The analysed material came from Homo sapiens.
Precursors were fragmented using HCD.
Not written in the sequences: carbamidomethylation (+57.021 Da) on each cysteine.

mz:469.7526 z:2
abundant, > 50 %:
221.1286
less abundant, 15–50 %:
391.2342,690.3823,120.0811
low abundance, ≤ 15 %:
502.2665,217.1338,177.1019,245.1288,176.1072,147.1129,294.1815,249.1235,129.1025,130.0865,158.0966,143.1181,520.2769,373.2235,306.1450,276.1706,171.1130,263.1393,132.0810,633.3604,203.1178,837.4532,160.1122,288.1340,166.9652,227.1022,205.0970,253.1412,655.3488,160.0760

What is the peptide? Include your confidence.
TFGIEPFK
Confidence: 99%

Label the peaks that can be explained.
y1 147.1129
y2 294.1815
y3 391.2342
y4 520.2769
y5 633.3604
y6 690.3823
y7 837.4532
b2 249.1235
b3 306.1450
y1-H2O 129.1025
y1-NH3 130.0865
y2-H2O 276.1706
y3-H2O 373.2235
y4-H2O 502.2665
b3-H2O 288.1340
a2 221.1286
internal GI-CO 143.1181
internal GI 171.1130
internal FG-CO 177.1019
internal FG 205.0970
internal PF-CO 217.1338
internal EP 227.1022
internal PF 245.1288
immonium F 120.0811

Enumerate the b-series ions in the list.
b2 and b3.

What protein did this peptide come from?
Condensin complex subunit 3 (NCAPG, Q9BPX3), residues 651 to 658.